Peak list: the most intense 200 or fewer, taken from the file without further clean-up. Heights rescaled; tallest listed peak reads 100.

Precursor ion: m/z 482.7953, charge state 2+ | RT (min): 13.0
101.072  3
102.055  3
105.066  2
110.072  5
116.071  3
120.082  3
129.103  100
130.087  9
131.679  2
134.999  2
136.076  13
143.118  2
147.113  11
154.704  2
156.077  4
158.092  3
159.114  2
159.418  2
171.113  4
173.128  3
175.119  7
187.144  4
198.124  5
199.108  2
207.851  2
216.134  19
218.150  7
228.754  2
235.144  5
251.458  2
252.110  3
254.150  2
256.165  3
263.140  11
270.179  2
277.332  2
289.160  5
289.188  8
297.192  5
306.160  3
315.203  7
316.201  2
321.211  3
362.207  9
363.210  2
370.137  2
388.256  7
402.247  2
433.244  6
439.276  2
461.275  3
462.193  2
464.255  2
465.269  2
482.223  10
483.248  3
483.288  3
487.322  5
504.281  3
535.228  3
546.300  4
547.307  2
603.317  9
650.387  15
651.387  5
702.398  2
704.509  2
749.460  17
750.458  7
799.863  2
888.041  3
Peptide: SKVYVVAAK 99%
Molecular formula: C45H77N11O12; Residues whose order the peaks leave open: none
Fragment assignments: 129.103 y1-H2O, 130.087 y1-NH3, 136.076 imm. Y, 147.113 y1, 198.124 b2-H2O, 199.108 b2-NH3, 216.134 b2, 218.150 y2, 270.179 internal VVA, 289.188 y3, 297.192 b3-H2O, 315.203 b3, 362.207 internal VYV, 363.210 internal VYV M+1, 388.256 y4, 433.244 internal YVVA, 439.276 y8++, 461.275 internal VYVV, 487.322 y5, 650.387 y6, 651.387 y6 M+1, 749.460 y7, 750.458 y7 M+1

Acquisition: Protease: trypsin. Fragmentation was carried out by HCD, with Q Exactive HF as the instrument.